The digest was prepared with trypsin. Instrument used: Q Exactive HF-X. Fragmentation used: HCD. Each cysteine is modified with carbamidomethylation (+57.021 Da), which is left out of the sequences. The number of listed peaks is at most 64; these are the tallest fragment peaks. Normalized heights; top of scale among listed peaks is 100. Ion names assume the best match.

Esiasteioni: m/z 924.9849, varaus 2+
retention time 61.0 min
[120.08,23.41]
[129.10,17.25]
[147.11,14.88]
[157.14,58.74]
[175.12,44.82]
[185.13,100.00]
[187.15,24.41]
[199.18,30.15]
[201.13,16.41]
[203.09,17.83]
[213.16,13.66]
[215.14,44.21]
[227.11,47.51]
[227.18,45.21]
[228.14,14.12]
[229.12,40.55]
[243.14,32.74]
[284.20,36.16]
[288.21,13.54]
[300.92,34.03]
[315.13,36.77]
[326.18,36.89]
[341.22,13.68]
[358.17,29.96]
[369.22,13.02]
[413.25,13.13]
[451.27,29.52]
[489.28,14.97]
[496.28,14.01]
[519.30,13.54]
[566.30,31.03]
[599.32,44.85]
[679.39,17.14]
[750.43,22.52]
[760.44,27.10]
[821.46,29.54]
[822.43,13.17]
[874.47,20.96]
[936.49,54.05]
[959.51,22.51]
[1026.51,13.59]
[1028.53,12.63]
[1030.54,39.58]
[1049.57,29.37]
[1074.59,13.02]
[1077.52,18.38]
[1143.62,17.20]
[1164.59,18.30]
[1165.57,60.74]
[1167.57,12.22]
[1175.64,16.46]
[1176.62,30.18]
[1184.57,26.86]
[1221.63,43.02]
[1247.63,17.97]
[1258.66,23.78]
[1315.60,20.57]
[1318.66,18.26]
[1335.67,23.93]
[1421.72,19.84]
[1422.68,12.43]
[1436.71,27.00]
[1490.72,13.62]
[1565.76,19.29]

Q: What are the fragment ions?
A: 157.14 (a_2); 175.12 (y_1); 185.13 (b_2); 284.20 (b_3); 288.21 (y_2); 413.25 (b_4); 451.27 (y_3); 496.28 (b_5-H2O); 566.30 (y_4); 679.39 (y_5); 750.43 (y_6); 821.46 (y_7); 936.49 (y_8); 1049.57 (y_9); 1221.63 (y_11); 1335.67 (y_12); 1436.71 (y_13); 1565.76 (y_14)

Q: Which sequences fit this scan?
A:
1. ALVETNGDIDAAIDYLR, 99%

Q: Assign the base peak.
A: Assignment for m/z 185.13: b_2, i.e. the first 2 residues (AL), charge 1+.